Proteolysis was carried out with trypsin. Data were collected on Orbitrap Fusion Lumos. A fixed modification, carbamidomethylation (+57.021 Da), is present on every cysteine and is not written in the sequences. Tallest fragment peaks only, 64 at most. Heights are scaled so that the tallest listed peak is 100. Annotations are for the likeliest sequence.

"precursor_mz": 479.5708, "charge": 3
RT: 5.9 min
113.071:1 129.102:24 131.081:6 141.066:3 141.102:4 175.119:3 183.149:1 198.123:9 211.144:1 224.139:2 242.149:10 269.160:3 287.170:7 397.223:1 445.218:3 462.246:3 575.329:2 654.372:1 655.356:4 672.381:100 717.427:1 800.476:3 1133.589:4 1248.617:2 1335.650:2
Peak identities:
175.12: y1
1133.59: y10
1248.62: y11
1335.65: y12
Call: TSDLRDEASSVTR
Reliability: 0.90
Formula: C56H97N19O25; Mass error: +0.2 ppm; Explained intensity: 6%; Backbone bonds with an ion: 4 of 12; Stretches of unproven order: L4-T12